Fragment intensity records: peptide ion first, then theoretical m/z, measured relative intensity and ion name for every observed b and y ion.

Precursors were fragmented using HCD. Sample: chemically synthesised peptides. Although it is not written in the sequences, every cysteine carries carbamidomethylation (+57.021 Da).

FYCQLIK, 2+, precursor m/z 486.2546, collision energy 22
147.113 16 y1+
260.197 7 y2+
311.139 23 b2+
331.189 2 y5++
373.281 3 y3+
412.720 8 y6++
471.170 4 b3+
501.340 6 y4+
599.228 2 b4+
661.370 100 y5+
712.312 9 b5+
824.433 32 y6+
825.396 10 b6+

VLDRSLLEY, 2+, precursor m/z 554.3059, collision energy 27
182.081 90 y1+
213.160 8 b2+
311.124 15 y2+
328.187 2 b3+
342.706 3 b6++
399.248 3 b7++
424.208 4 y3+
463.769 6 b8++
484.288 3 b4+
571.320 2 b5+
684.404 36 b6+
780.425 4 y6+
797.488 88 b7+
895.452 32 y7+
926.531 100 b8+
1008.536 10 y8+

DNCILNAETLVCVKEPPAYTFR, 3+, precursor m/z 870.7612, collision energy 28
175.119 13 y1+
230.077 26 b2+
322.187 3 y2+
390.108 100 b3+
423.235 3 y3+
426.224 6 y7++
503.192 29 b4+
554.793 4 y9++
586.298 3 y4+
684.342 17 y11++
733.877 9 y12++
754.388 8 y6+
790.419 10 y13++
801.356 7 b7+
840.943 21 y14++
851.441 86 y7+
905.464 24 y15++
940.982 32 y16++
980.484 24 y8+
998.004 67 y17++
1054.546 90 y18++
1108.579 19 y9+
1111.088 18 y19++
1207.647 5 y10+
1367.678 8 y11+

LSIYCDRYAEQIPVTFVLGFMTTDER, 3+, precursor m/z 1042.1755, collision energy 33
175.119 18 y1+
201.123 14 b2+
304.162 75 y2+
314.207 4 b3+
419.188 7 y3+
477.271 2 b4+
520.236 9 y4+
536.250 1 b8++
571.769 1 b9++
621.284 17 y5+
636.290 8 b10++
637.301 3 b5+
700.319 24 b11++
752.324 21 y6+
752.328 21 b6+
756.861 5 b12++
805.388 2 b13++
899.393 25 y7+
908.429 4 b7+
956.414 100 y8+
1069.498 54 y9+
1071.493 16 b8+
1142.530 7 b9+
1168.567 19 y10+
1271.573 22 b10+
1315.635 16 y11+
1399.631 33 b11+
1416.683 17 y12+
1512.715 43 b12+
1612.804 29 y14+
1708.836 2 b14+

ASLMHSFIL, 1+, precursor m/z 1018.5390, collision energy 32
272.160 16 b3+
403.201 9 b4+
540.260 73 b5+
627.292 100 b6+
747.386 4 y6+
774.360 64 b7+
887.444 47 b8+

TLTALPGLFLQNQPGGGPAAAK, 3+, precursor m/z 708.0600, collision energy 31
145.097 2 y3++
147.113 15 y1+
215.139 21 b2+
218.150 11 y2+
289.187 7 y3+
316.187 8 b3+
363.201 19 y9++
387.224 19 b4+
457.277 8 y5+
484.251 2 y11++
500.308 12 b5+
514.298 5 y6+
571.320 7 y7+
628.341 13 y8+
654.382 3 b7+
725.394 100 y9+
767.466 2 b8+
811.936 22 y17++
853.453 6 y10+
868.478 2 y18++
914.535 4 b9+
967.496 13 y11+
1095.554 5 y12+
1208.638 5 y13+
1355.707 2 y14+

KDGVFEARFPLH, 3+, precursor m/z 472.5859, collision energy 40
156.077 100 y1+
244.129 6 b2+
269.161 6 y2+
301.151 1 b3+
366.214 6 y3+
370.714 3 y6++
400.219 1 b4+
435.235 1 y7++
452.238 4 b8++
508.769 4 y8++
513.282 2 y4+
525.772 1 b9++
547.287 1 b5+
574.298 1 b10++
586.814 1 y10++
644.328 1 y11++
669.383 2 y5+
676.330 1 b6+
740.420 8 y6+
747.367 1 b7+
869.463 7 y7+
1016.531 10 y8+
1050.537 1 b9+
1115.600 1 y9+